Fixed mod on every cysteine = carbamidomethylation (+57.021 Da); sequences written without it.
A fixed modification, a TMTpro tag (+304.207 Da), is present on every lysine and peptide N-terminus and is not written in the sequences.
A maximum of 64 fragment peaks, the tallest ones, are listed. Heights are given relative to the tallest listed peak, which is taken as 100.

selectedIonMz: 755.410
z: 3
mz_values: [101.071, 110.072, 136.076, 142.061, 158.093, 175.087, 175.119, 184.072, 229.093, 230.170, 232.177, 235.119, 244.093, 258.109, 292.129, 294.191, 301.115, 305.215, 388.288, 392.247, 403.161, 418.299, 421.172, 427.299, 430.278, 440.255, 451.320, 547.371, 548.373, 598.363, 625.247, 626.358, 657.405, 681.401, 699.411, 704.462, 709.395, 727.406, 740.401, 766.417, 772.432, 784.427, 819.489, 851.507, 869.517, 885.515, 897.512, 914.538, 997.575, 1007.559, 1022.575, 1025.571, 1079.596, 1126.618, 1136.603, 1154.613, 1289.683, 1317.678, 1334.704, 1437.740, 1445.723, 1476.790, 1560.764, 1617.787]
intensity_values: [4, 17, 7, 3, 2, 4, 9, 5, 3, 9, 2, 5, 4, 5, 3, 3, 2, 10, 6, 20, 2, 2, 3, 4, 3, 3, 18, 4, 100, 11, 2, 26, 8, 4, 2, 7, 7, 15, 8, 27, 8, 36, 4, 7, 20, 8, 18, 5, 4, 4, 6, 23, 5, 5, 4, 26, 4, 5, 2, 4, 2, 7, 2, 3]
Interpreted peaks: 451.320 y1+ +K, 548.373 y2+ +P, 704.462 y4+ +GV, 819.489 y5+ +D, 392.247 b1+ +S, 626.358 b3+ +PH, 727.406 b4+ +T, 784.427 b5+ +G, 897.512 b6+ +I, 1025.571 b7+ +Q, 1154.613 b8+ +E, 1317.678 b9+ +Y, 1445.723 b10+ +Q, 1560.764 b11+ +D, 1617.787 b12+ +G, 709.395 b4-H2O+, 766.417 b5-H2O+, 440.255 b6-H2O++, 1007.559 b7-H2O+, 1136.603 b8-H2O+, 598.363 a3+, 699.411 a4+, 869.517 a6+, 997.575 a7+, 1126.618 a8+, 1289.683 a9+, 235.119 int. PH, 244.093 int. QD, 258.109 int. QE, 292.129 int. YQ, 301.115 int. QDG, 403.161 int. QEY-H2O, 421.172 int. QEY, 101.071 Q immonium, 110.072 H immonium, 136.076 Y immonium, 305.215 intact tag
First choice: SPHTGIQEYQDGVPK
Reliability: 99%
Molecular formula: C88[13C]14H160N22[15N]4O31; Intensity explained: 78%; Backbone bonds with an ion: 13 of 14; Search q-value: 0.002; Protein match: Carboxypeptidase Q (CPQ, Q9Y646); Residues: 214-228; Observed mass: 2263.208 Da; Peptide ends: one end was not made by the enzyme; Order taken from the database: P2-H3

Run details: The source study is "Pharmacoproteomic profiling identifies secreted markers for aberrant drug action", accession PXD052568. Organism(s): Homo sapiens. The study profiled the effects of 46 drugs and 8 tool compounds with different levels of liver-injury concern on the secretome of HepaRG hepatocyte-like cells, using TMT-based proteomics. Intracellular thermal proteome profiling was used to link dysregulated mechanisms to extracellular markers. Sample conditions: strain: HepaRG. Proteolysis was carried out with trypsin.